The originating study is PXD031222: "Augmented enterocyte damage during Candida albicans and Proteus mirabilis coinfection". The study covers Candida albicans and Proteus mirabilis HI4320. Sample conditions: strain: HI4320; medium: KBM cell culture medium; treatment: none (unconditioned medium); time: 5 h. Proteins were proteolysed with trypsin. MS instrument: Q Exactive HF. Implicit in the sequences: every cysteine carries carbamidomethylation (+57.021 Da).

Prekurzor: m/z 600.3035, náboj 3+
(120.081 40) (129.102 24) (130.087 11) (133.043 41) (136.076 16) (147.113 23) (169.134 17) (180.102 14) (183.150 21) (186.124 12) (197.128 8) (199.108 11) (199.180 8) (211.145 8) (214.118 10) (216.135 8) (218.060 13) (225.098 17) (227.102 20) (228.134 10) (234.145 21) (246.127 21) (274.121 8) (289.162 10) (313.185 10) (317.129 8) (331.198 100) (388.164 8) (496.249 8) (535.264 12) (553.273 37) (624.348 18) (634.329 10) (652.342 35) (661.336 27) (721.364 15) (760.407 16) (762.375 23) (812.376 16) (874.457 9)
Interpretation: HSTLGGVCLNVGCIPSK (almost certain)
Mods: only the fixed ones | Backbone bonds with an ion: 10 of 16 | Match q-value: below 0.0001 | Neutral mass: 1797.889 Da
Assignments: 331.198 is y3 | 133.043 is immonium C(cam) | 553.273 is b6 | 652.342 is b7 | 661.336 is y6 | 129.102 is y1-H2O | 147.113 is y1 | 183.150 is internal IP-CO | 234.145 is y2 | 246.127 is internal CL-CO | 624.348 is a7 | 225.098 is b2 | 812.376 is b8 | 760.407 is y7 | 218.060 is internal GC | 186.124 is internal NV-CO | 535.264 is b6-H2O | 130.087 is y1-NH3 | 313.185 is y3-H2O | 228.134 is internal LN | 634.329 is b7-H2O | 214.118 is internal NV | 211.145 is internal IP | 216.135 is y2-H2O | 496.249 is b5 | 274.121 is internal CL | 317.129 is internal GVC | 388.164 is internal CLN